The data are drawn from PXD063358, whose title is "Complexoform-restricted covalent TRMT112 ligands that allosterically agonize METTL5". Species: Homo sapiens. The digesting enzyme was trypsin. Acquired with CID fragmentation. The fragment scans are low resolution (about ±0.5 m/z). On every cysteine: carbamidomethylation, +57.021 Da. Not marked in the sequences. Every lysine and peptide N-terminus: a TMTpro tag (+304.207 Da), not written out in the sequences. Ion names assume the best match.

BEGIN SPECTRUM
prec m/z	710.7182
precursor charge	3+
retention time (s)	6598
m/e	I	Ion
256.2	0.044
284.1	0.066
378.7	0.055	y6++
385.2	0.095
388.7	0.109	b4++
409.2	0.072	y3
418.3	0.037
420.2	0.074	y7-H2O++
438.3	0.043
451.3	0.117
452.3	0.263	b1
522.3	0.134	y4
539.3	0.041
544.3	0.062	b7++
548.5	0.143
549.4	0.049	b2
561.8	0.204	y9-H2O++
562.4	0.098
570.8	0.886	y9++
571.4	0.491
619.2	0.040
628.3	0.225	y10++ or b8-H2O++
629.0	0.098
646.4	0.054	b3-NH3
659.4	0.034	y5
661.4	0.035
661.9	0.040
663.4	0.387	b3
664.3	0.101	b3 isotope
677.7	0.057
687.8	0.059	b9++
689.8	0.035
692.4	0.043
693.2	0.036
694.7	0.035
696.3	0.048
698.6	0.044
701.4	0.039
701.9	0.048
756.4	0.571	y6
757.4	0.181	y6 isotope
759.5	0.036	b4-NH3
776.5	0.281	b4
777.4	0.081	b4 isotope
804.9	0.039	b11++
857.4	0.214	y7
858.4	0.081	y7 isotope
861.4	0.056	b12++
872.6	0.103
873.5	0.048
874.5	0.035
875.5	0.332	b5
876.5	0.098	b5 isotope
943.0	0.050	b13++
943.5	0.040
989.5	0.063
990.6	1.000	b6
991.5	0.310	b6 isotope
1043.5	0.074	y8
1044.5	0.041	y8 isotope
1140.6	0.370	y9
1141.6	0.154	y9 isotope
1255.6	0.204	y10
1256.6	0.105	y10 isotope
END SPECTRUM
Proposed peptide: FPNLVDPWTPHLYAR (confidence 99%)
Elemental formula: C96[13C]7H149N23[15N]2O24
Error: -2.6 ppm
Matched intensity: 77%
Bond coverage: 13 of 14
Protein's organism: Homo sapiens
Measured neutral mass: 2129.133 Da